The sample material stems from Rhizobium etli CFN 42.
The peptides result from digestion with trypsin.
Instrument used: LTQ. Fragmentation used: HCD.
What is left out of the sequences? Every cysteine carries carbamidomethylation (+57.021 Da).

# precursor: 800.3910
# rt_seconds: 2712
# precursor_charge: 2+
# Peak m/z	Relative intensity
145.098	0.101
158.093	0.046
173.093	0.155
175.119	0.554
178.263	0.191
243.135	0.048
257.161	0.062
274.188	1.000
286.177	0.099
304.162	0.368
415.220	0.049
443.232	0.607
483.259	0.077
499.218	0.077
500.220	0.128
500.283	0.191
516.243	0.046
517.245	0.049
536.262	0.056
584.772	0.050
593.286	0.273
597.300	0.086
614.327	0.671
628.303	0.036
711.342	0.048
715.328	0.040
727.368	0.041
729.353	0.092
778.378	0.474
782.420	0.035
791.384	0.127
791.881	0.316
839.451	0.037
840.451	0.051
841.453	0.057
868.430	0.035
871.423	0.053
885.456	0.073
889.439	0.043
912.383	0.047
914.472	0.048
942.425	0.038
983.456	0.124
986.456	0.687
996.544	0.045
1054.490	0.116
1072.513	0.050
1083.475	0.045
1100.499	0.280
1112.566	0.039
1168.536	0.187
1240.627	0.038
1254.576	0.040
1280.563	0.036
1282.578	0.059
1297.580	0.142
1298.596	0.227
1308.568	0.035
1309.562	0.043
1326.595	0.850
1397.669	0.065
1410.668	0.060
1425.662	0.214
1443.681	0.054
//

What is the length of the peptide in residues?
The peptide is 14 residues long.

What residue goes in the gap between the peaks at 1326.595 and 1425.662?
That is a gap of 99.067, so it matches valine (V) (residue mass 99.068).

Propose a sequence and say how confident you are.
TALENADRDNPEVR [0.99]

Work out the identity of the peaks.
m/z 274.188: y(2)
m/z 1326.595: b(12)
m/z 986.456: b(9)
m/z 614.327: y(5)
m/z 443.232: y(7)++
m/z 175.119: y(1)
m/z 791.881: precursor-NH3++
m/z 1100.499: b(10)
m/z 593.286: y(10)++
m/z 1298.596: a(12)
m/z 1425.662: b(13)
m/z 500.283: y(4)
m/z 1168.536: y(10)-NH3
m/z 173.093: b(2)
m/z 1297.580: y(11)-NH3
m/z 791.384: precursor-H2O++
m/z 983.456: y(8)-NH3
m/z 1054.490: y(9)-NH3
m/z 145.098: a(2)
m/z 286.177: b(3)
m/z 729.353: y(6)
m/z 597.300: y(5)-NH3
m/z 483.259: y(4)-NH3
m/z 885.456: y(7)
m/z 1397.669: a(13)
m/z 257.161: y(2)-NH3
m/z 1410.668: y(12)-NH3
m/z 536.262: y(9)++
m/z 871.423: b(8)
m/z 584.772: y(10)-NH3++
m/z 415.220: b(4)
m/z 243.135: int. LE
m/z 711.342: y(6)-H2O
m/z 158.093: y(1)-NH3
m/z 1083.475: b(10)-NH3
m/z 1309.562: b(12)-NH3
m/z 715.328: b(7)
m/z 868.430: y(7)-NH3

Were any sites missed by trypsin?
1; cleavage was missed after R8.

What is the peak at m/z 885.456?
That's y(7) at m/z 885.456, in other words the last 7 residues (RDNPEVR), charge 1+.